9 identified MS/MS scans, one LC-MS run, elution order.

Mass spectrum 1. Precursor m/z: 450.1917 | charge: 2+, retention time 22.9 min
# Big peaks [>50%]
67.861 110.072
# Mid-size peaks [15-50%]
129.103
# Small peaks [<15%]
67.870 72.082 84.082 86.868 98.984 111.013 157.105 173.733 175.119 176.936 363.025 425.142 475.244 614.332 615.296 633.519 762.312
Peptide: HGDDHYR
Reliability: good
Could also be: none
Bonds covered: 3 of 6
Stretches of unproven order: G2-D4, H5-Y6
Peak identities: y1 +R (175.119), y3 +HY (475.244), y6 +GDD (762.312), b4 (425.142), imm. H (110.072)

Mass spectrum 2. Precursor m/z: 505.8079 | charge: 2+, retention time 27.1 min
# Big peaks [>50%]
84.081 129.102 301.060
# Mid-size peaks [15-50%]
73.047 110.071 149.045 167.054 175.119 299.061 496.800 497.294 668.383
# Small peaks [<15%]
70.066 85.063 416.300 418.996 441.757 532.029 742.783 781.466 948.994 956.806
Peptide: KTLHDKLR
Reliability: firm
Could also be: none
Bonds covered: 5 of 7
Stretches of unproven order: H4-D5, K6-L7
Peak identities: y1 +R (175.119), y3 +KL (416.300), y5 +HD (668.383), y6 +L (781.466), y7²⁺ +T (441.757), precursor-H2O²⁺ (496.800), precursor-NH3²⁺ (497.294), imm. K-NH3 (84.081), imm. H (110.071)

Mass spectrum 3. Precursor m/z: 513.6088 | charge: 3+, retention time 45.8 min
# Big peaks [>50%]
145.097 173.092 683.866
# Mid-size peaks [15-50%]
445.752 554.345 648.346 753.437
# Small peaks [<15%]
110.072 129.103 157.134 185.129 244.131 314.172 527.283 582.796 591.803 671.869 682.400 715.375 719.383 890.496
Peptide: TAALEYHAQPRPGK
Reliability: firm
Could also be: none
Bonds covered: 9 of 13
Stretches of unproven order: P10-K14
Peak identities: y5 (554.345), y6 +Q (682.400), y7 +A (753.437), y8 +H (890.496), y8²⁺ (445.752), y9²⁺ +Y (527.283), y10²⁺ +E (591.803), y11²⁺ +L (648.346), y12²⁺ +A (683.866), y13²⁺ +A (719.383), b2 +TA (173.092), b3 +A (244.131), y1-H2O (129.103), y10-H2O²⁺ (582.796), a2 (145.097), internal AL-CO (157.134), internal AL (185.129), internal ALE (314.172), imm. H (110.072)

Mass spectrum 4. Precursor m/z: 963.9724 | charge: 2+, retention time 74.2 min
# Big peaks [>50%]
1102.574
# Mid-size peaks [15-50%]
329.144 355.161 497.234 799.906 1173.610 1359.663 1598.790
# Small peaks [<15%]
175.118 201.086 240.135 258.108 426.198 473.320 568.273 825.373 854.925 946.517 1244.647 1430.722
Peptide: AEQPAADAAPTNGALATTEK
Reliability: good
Could also be: none
Bonds covered: 8 of 19
Stretches of unproven order: A1-E2, P10-K20
Peak identities: y11 (1102.574), y12 +A (1173.610), y13 +A (1244.647), y14 +D (1359.663), y15 +A (1430.722), y17 +PA (1598.790), y17²⁺ (799.906), b2 +AE (201.086), b3 +Q (329.144), b4 +P (426.198), b5 +A (497.234), b6 +A (568.273), b9 +DAA (825.373), y18-H2O²⁺ (854.925), internal PAA (240.135), internal EQ (258.108), internal EQP (355.161)

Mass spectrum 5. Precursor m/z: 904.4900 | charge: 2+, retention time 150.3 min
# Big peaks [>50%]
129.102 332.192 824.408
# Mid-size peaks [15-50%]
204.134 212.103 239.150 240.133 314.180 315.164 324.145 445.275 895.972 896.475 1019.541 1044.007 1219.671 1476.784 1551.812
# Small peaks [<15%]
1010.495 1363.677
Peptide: KQFGQSIGEFQLIQGK
Reliability: good
Could also be: none
Bonds covered: 6 of 15
Stretches of unproven order: K1-Q2, F3-Q5, S6-I7, G8-L12, G15-K16
Peak identities: y2 +GK (204.134), y3 +Q (332.192), y4 +I (445.275), y9 (1019.541), y11 +SI (1219.671), y14 +FGQ (1551.812), b13 (1476.784), y1-H2O (129.102), y3-H2O (314.180), y3-NH3 (315.164), b2-H2O (239.150), b2-NH3 (240.133), precursor-NH3²⁺ (895.972), precursor-NH3²⁺ isotope (896.475)

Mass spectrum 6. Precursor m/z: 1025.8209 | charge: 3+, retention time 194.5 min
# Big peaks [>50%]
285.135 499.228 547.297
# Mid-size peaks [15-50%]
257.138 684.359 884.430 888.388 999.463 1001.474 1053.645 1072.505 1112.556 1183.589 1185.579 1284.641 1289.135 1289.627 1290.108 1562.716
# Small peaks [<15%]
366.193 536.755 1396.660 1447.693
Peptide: HFVDPEYLALDNVDYTALDAEHPGFAR
Reliability: firm
Could also be: none
Bonds covered: 15 of 26
Stretches of unproven order: H1-F2, V3-D4, P5-Y7, D11-V13, A20-E21, P23-R27
Peak identities: y5 (547.297), y6 +H (684.359), y8 +AE (884.430), y9 +D (999.463), y10 +L (1112.556), y11 +A (1183.589), y12 +T (1284.641), y13 +Y (1447.693), y14 +D (1562.716), y23²⁺ (1289.135), b2 +HF (285.135), b4 +VD (499.228), b7 +PEY (888.388), b8 +L (1001.474), b9 +A (1072.505), b9²⁺ (536.755), b10 +L (1185.579), b3-H2O (366.193), b12-H2O (1396.660), a2 (257.138), y23²⁺ isotope (1289.627)

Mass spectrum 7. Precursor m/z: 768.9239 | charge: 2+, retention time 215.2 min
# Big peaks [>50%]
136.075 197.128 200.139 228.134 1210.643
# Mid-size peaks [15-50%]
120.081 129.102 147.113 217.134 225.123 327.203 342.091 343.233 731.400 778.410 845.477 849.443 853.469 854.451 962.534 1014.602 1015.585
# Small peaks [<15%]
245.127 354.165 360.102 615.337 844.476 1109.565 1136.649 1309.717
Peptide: NLVTFLAYSANPVK
Reliability: firm
Could also be: none
Bonds covered: 7 of 13
Stretches of unproven order: N1-L2, T4-F5, Y8-N11, P12-V13
Peak identities: y1 +K (147.113), y3 +PV (343.233), y7 (778.410), y8 +A (849.443), y9 +L (962.534), y11 +TF (1210.643), y12 +V (1309.717), b2 +NL (228.134), b3 +V (327.203), y1-H2O (129.102), a2 (200.139), internal PV (197.128), imm. F (120.081), imm. Y (136.075)

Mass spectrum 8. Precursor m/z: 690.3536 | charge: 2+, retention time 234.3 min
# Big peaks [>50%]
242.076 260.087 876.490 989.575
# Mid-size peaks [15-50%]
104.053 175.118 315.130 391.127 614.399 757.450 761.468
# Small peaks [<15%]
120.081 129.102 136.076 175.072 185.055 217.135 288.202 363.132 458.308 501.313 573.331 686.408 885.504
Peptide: DSGMIDFLNVIR
Reliability: firm
Could also be: none
Bonds covered: 8 of 11
Stretches of unproven order: D1-G3, N9-V10
Peak identities: y1 +R (175.118), y2 +I (288.202), y4 +NV (501.313), y5 +L (614.399), y6 +F (761.468), y7 +D (876.490), y8 +I (989.575), b3 +DSG (260.087), b4 +M (391.127), b2-H2O (185.055), b3-H2O (242.076), a2 (175.072), a4 (363.132), imm. M (104.053), imm. F (120.081)

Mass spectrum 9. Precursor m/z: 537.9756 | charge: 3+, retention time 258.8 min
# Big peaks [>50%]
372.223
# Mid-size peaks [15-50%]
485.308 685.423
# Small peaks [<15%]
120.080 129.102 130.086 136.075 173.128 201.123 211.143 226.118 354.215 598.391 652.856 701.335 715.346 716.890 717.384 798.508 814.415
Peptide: AGIGMLDGVLSLIPGAK
Reliability: good
Could also be: none
Bonds covered: 6 of 16
Stretches of unproven order: A1-G8, P14-K17
Peak identities: y4 (372.223), y5 +I (485.308), y6 +L (598.391), y7 +S (685.423), y8 +L (798.508), b8 (715.346), b9 +V (814.415), y1-H2O (129.102), y1-NH3 (130.086), y2-NH3 (201.123), y4-H2O (354.215), internal IP (211.143), internal PGA (226.118)

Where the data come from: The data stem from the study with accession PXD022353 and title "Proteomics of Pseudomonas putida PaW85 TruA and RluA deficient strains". The sample is from Pseudomonas putida KT2440. Conditions of this sample: strain: PaW85 (KT2440 isogenic); material: whole cells; genotype: rluA deletion; medium: M9 glucose + casamino acids; time: mid-log phase. Digestion was done with trypsin. Instrument used: LTQ Orbitrap XL.